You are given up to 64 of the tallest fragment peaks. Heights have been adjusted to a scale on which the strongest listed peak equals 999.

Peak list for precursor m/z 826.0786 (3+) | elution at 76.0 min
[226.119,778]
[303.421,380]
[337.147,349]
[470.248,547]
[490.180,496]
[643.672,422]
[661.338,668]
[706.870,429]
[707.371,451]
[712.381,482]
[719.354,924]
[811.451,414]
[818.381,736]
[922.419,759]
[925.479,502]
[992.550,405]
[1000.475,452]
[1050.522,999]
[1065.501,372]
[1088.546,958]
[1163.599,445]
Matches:
1) AKM[+15.9949]TIETGSEPQVYNVEIWHK (prob. 90%)
Mods: oxidation on M3
Elemental formula: C110H170N28O35S
Precursor mass error: +1.4 ppm
Explained intensity: 32%
Backbone bonds with an ion: 6 of 20
Protein's organism: Bacillus atrophaeus
Precursor neutral mass: 2475.214 Da
Order taken from the database: A1-E10, P11-V13, E17-I18, W19-K21
Annotated peaks: 470.248 [y3 +WHK], 712.381 [y5 +EI], 811.451 [y6 +V], 925.479 [y7 +N], 1088.546 [y8 +Y], 706.870 [y11++ +PQV], 707.371 [y11++ M+1]

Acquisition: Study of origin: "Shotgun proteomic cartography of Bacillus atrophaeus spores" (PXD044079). Sample source (organism): Bacillus atrophaeus ATCC 9372. Digestion of the proteins employed trypsin. Instrument: Q Exactive HF.